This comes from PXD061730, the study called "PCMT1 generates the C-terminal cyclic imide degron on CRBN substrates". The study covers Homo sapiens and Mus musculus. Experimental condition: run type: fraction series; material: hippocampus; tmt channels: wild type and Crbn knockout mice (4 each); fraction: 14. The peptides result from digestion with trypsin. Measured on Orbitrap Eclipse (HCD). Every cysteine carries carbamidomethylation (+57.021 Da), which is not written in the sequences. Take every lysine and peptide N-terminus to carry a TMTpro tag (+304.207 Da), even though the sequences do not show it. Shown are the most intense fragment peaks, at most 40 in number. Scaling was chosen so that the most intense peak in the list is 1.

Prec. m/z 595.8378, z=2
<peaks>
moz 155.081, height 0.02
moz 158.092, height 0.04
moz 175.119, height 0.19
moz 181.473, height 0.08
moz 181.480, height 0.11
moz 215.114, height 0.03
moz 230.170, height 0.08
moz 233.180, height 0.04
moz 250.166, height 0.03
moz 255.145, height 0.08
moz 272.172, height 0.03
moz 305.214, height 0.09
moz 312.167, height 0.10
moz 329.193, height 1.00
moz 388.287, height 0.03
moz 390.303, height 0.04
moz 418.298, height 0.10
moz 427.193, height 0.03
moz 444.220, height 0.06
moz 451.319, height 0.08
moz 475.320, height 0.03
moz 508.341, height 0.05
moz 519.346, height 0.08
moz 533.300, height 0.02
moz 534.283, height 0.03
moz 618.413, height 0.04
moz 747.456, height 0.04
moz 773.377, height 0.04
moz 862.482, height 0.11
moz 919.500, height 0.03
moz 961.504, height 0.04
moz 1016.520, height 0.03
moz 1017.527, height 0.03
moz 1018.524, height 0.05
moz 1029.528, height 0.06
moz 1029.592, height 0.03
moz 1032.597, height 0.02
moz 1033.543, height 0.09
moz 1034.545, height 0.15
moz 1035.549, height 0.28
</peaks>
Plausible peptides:
1. LTVEDGPR (0.99)
Modifications: only the fixed ones | Theoretical neutral mass: 1189.6627 Da | Bond coverage: 7 of 7 | Measured neutral mass: 1189.661 Da
Ion assignments:
- int(GP), 155.081
- y1-NH3, 158.092
- y1, 175.119
- y2-NH3, 255.145
- y2, 272.172
- whole tag, 305.214
- y3-NH3, 312.167
- y3, 329.193
- a1, 390.303
- b1, 418.298
- y4-NH3, 427.193
- y4, 444.220
- b2, 519.346
- b3, 618.413
- b4, 747.456
- y7, 773.377
- b5, 862.482
- b6, 919.500